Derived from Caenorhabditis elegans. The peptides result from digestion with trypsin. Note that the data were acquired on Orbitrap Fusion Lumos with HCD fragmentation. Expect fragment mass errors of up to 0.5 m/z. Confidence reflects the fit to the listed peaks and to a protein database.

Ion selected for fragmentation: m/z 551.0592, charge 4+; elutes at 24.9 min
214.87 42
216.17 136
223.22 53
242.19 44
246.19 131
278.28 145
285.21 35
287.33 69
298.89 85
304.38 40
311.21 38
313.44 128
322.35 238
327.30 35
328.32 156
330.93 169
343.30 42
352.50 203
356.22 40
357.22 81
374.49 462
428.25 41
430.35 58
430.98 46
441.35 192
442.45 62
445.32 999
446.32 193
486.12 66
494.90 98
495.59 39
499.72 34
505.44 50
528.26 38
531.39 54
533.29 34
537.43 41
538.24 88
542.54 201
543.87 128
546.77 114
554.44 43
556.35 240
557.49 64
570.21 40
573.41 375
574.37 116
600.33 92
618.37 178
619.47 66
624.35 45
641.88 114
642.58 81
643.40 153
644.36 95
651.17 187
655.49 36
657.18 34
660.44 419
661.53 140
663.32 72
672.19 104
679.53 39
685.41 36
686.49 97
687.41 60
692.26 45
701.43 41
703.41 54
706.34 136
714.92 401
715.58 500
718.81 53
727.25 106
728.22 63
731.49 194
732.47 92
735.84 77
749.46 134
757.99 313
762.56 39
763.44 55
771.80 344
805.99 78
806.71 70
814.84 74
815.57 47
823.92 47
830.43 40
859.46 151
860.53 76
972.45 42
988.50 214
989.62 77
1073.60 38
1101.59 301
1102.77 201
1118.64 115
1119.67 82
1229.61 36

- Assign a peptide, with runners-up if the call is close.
  LGRGFSLQELKAAGISQAQAR
How sure: 99%
Close rivals: none in contention

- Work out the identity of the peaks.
  223.22,y4++
246.19,y2
327.30,b3
330.93,y6++
357.22,y3-NH3
428.25,y4-NH3
430.35,b8++
445.32,y4
446.32,y4 iso1
494.90,b9++
531.39,b5
542.54,b10-H2O++ or y11-NH3++
543.87,b16+++
546.77,p-H2O++++
556.35,y5-NH3
557.49,y5-NH3 iso1
573.41,y5
574.37,y5 iso1
600.33,b6-H2O
618.37,b6
619.47,b6 iso1
643.40,y6-NH3
651.17,b12++
660.44,y6
661.53,y6 iso1
672.19,y13++
686.49,b13++
714.92,b14++
731.49,b7
732.47,b7 iso1
771.80,b15++
830.43,y8
859.46,b8
860.53,b8 iso1
988.50,b9
989.62,b9 iso1
1101.59,b10
1102.77,b10 iso1

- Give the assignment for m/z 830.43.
  The peak at m/z 830.43 comes from y8, that is, the last 8 residues (GISQAQAR), charge 1+.

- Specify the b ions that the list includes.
  b3, b5, b6, b7, b8, b9, b10, b12, b13, b14, b15 and b16.

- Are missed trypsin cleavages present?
  2; cleavage was missed after R3 and K11.

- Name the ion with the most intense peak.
  m/z 445.32: y4, the last 4 residues (AQAR), charge 1+.